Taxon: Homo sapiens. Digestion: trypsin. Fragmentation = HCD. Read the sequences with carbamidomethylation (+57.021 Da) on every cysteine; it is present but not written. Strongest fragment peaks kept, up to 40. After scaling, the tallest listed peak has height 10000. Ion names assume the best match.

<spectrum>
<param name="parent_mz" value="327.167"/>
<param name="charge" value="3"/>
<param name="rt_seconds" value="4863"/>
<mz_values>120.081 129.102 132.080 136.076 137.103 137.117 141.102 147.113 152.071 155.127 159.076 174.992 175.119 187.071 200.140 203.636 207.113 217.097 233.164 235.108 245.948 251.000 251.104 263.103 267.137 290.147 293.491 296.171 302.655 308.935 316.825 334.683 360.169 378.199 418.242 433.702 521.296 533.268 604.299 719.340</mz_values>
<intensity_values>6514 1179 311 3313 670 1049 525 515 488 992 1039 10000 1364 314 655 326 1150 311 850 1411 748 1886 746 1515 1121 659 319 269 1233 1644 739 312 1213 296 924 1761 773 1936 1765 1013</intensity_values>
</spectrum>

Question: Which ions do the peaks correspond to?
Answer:
immonium F 120.08
y1 175.12
a2 233.16
y4(2+) 267.14
y2 290.15
y5(2+) 302.66
y6(2+) 360.17
y3 418.24
y7(2+) 433.70
y4 533.27
y5 604.30
y6 719.34

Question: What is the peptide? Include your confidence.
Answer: LFDAN(deam)KDR
Confidence: 99%

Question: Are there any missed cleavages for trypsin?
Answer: No cut occurred after K6, so the count is 1.

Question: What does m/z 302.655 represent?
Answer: Identity of m/z 302.655: y5(2+) - the last 5 residues (ANKDR), charge 2+.